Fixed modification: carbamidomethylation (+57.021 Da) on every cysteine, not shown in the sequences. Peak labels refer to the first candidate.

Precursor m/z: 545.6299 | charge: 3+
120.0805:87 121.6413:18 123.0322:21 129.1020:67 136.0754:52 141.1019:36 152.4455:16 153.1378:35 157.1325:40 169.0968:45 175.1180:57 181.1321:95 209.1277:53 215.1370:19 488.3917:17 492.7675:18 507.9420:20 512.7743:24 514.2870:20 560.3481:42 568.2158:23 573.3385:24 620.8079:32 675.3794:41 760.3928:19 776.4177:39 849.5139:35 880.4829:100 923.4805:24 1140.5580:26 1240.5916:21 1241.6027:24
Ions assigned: 175.12 y1 | 560.35 y5 | 675.38 y6 | 776.42 y7 | 923.48 y8 | 512.77 y9²⁺ | 1240.59 y11 | 620.81 y11²⁺ | 120.08 imm F | 1241.60 y11 M+1
Possible peptides:
#1 IPALTDTFTDGSKIR, confident
Calculated mass: 1633.8675 Da
Precursor error: +0.2 ppm
From protein: Glutathione S-transferase (ASPBRDRAFT_38559, A0A1L9UWS4)
Protein positions: 56-70
Stretches of unproven order: I1-L4, T5-D6, G11-I14

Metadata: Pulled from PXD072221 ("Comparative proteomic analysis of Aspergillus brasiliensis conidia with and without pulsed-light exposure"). Organism of origin: Aspergillus brasiliensis CBS 101740. Proteins briefly migrated in SDS-PAGE, excised as a single band, cysteines alkylated, trypsin digested; label-free LC-MS/MS on a Q Exactive HF. Recorded for this sample: strain: CBS 101740; material: conidia; treatment: untreated control; dose: 0 J/cm2. Protease: trypsin. The experiment used Q Exactive HF as its mass spectrometer.